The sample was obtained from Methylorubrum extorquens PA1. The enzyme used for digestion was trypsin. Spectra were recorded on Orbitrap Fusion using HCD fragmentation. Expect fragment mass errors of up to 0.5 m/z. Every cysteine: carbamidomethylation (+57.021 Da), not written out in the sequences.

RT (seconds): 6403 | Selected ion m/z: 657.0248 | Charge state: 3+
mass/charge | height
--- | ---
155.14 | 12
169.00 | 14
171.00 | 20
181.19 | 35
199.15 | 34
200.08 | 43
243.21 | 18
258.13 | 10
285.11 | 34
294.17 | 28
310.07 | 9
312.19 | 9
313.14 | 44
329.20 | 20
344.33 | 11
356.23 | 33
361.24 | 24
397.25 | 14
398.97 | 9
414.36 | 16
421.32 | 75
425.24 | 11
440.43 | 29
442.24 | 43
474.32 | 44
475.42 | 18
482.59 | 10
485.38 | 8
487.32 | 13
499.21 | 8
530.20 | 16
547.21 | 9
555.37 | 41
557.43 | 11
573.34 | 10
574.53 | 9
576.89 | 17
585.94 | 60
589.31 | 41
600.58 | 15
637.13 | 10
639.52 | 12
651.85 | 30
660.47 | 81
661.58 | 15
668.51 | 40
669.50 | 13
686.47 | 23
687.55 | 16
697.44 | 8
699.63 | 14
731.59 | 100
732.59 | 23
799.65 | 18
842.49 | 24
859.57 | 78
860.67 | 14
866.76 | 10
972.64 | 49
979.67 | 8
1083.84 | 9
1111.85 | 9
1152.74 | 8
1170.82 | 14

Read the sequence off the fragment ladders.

At charge 3+, a precursor m/z of 657.0248 gives a neutral mass of 1968.053 Da.

The y ions, taken from the C-terminus, build up from water plus a proton (19.018):
y2 361.24: +342.22 = perhaps R + W (order unknown)
y3 474.32: +113.08 = L/I
y4 589.31: +114.99 = D
y5 660.47: +71.16 = A
y6 731.59: +71.12 = A
y7 859.57: +127.98 = K/Q
y8 972.64: +113.07 = L/I
y10 1170.82: +198.18 = perhaps P + T, or V + V (order unknown)
Step from the last y ion to MH+: 798.24 = residues left unassigned

Start at 1.007 (a proton) and follow the b series from the N-terminus:
b? 200.08: +199.07 = perhaps A + K/Q (order unknown)
b? 313.14: +113.06 = L/I
b? 442.24: +129.10 = E
b? 555.37: +113.13 = L/I
b? 668.51: +113.14 = L/I
b? 799.65: +131.14 = M

Together the steps give [199.07 Da]LELLM[198.18 Da]L(K/Q)AADL[342.22 Da], with each open stretch written as its mass. L is written for L/I.

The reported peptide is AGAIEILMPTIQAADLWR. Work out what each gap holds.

199.07: AGA, 199.096 by calculation
198.18: PT, 198.100 by calculation
342.22: WR, 342.180 by calculation
Total: 1968.050 Da calculated, 1968.053 Da from the precursor.

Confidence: 0.99
Annotation: 181.19 [y2++], 200.08 [b3], 313.14 [b4], 361.24 [y2], 442.24 [b5], 474.32 [y3], 475.42 [y3 iso1], 499.21 [b10++], 555.37 [b6], 585.94 [y10++], 589.31 [y4], 660.47 [y5], 661.58 [y5 iso1], 668.51 [b7], 669.50 [b7 iso1], 731.59 [y6], 732.59 [y6 iso1], 799.65 [b8], 842.49 [y7-NH3], 859.57 [y7], 860.67 [y7 iso1], 972.64 [y8], 1170.82 [y10]